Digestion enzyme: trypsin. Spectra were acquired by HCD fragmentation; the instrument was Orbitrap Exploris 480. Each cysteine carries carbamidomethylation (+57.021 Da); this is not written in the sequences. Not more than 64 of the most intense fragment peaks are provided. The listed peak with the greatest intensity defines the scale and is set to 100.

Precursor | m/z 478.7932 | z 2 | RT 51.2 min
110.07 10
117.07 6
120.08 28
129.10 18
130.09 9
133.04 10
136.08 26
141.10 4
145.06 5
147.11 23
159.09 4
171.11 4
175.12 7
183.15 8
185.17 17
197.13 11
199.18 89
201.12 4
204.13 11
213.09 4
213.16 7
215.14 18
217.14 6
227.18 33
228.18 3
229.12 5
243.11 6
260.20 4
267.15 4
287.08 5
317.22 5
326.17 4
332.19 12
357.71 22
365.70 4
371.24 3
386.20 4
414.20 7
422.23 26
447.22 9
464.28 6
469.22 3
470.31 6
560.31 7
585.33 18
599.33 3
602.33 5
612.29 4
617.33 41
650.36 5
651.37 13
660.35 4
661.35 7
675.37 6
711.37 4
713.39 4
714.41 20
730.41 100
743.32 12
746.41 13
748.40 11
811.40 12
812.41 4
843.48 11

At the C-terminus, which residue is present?
The residue is lysine (K).

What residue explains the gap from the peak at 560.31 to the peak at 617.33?
Measured gap 57.02 versus residue mass 57.02: a match to glycine (G).

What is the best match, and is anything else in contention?
LILGLDGAGK
Probability: 0.99
Could also be: none close

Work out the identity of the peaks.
{"129.10": "y(1)-H2O", "130.09": "y(1)-NH3", "147.11": "y(1)", "171.11": "int LG", "199.18": "a(2)", "201.12": "int LD-CO", "204.13": "y(2)", "227.18": "b(2)", "229.12": "int LD", "332.19": "y(4)", "365.70": "y(8)^2", "447.22": "y(5)", "560.31": "y(6)", "617.33": "y(7)", "713.39": "y(8)-NH3", "730.41": "y(8)", "843.48": "y(9)"}

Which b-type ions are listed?
b2.

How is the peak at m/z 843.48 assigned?
m/z 843.48 is identified as y(9), representing the last 9 residues (ILGLDGAGK), charge 1+.

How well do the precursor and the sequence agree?
Calculated m/z 478.7924 implies an error of +1.7 ppm.